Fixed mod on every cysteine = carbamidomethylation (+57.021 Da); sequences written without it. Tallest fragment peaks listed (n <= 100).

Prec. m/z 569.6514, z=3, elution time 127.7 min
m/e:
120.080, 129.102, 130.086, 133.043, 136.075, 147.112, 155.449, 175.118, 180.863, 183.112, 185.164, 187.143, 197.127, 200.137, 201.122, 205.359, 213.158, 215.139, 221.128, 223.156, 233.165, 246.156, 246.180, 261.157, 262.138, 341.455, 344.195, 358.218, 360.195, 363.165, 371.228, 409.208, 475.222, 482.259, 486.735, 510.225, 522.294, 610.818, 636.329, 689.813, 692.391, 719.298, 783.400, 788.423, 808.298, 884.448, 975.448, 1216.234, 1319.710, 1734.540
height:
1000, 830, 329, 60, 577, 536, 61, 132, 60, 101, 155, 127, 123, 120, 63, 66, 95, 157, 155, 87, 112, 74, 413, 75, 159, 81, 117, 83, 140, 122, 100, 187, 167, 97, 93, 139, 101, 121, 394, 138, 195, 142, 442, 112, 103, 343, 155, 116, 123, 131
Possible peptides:
1. ELKEPLLTFNLFDK (0.99)
Formula: C81H127N17O23
Matched intensity: 54%
Bond coverage: 8 of 13
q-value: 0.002
Species: Mytilus edulis
Labelled peaks: {"immonium F": 120.080, "y1-H2O": 129.102, "y1-NH3": 130.086, "y1": 147.112, "a2": 215.139, "internal LF-CO": 233.165, "internal LF": 261.157, "y2": 262.138, "internal TFN": 363.165, "b3": 371.228, "y3": 409.208, "b4-H2O": 482.259, "y4": 522.294, "y5": 636.329, "b6-H2O": 692.391, "y6": 783.400, "y7": 884.448}

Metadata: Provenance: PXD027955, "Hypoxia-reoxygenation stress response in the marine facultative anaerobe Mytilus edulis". Origin (species): Mytilus edulis. The sample: material: digestive gland mitochondria; extract: phosphoprotein enrichment; treatment: normoxic control. Proteolytic enzyme: trypsin. Source instrument: Q Exactive.